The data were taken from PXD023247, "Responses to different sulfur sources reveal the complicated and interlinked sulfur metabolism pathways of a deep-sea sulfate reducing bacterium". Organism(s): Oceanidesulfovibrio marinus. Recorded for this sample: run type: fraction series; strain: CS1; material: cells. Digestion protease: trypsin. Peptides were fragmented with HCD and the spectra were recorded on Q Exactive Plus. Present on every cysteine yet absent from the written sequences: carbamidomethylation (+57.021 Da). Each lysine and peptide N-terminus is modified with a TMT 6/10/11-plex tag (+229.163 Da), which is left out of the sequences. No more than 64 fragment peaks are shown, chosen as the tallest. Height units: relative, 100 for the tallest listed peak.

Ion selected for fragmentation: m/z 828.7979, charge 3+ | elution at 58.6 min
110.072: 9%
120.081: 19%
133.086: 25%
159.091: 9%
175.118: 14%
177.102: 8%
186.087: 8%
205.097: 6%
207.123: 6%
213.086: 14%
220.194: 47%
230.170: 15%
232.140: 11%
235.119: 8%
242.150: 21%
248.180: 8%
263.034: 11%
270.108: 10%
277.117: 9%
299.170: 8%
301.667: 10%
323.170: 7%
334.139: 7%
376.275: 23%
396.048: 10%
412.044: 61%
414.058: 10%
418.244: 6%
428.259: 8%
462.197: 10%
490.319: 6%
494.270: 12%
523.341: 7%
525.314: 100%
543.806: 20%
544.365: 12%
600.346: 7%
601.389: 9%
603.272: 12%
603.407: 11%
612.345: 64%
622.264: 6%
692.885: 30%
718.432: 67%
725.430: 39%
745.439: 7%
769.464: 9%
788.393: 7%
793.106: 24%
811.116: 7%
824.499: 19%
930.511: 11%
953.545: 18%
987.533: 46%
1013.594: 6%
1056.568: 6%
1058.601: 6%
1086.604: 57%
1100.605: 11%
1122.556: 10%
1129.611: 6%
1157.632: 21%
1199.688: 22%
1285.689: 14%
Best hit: FLIDPDGVIQGFEVLSPPVGR
Match confidence: very high
Other contenders: none close
Calculated monoisotopic mass: 2483.3627 Da
Precursor error: +3.7 ppm
Explained intensity: 60%
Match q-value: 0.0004
Protein: Alkyl hydroperoxide reductase C (DQK91_16965, A0A6P1ZCI2)
Measured neutral mass: 2483.372 Da
Explained peaks:
110.072: 9% n/a
120.081: 19% immonium F
133.086: 25% n/a
159.091: 9% n/a
175.118: 14% y1
177.102: 8% internal GF-CO
186.087: 8% internal QG
205.097: 6% internal GF
207.123: 6% n/a
213.086: 14% internal DP
220.194: 47% n/a
230.170: 15% intact tag
232.140: 11% y2
235.119: 8% n/a
242.150: 21% internal IQ
248.180: 8% n/a
263.034: 11% n/a
270.108: 10% internal PDG
277.117: 9% internal FE
299.170: 8% internal IQG
301.667: 10% n/a
323.170: 7% n/a
334.139: 7% internal GFE
376.275: 23% n/a
396.048: 10% n/a
412.044: 61% n/a
414.058: 10% n/a
418.244: 6% n/a
428.259: 8% y4
462.197: 10% internal QGFE
490.319: 6% b2
494.270: 12% n/a
523.341: 7% n/a
525.314: 100% y5
543.806: 20% n/a
544.365: 12% n/a
600.346: 7% n/a
601.389: 9% n/a
603.272: 12% n/a
603.407: 11% b3
612.345: 64% y6
622.264: 6% n/a
692.885: 30% n/a
718.432: 67% b4
725.430: 39% y7
745.439: 7% n/a
769.464: 9% n/a
788.393: 7% n/a
793.106: 24% n/a
811.116: 7% n/a
824.499: 19% y8
930.511: 11% b6
953.545: 18% y9
987.533: 46% b7
1013.594: 6% n/a
1056.568: 6% n/a
1058.601: 6% a8
1086.604: 57% b8
1100.605: 11% y10
1122.556: 10% n/a
1129.611: 6% n/a
1157.632: 21% y11
1199.688: 22% b9
1285.689: 14% y12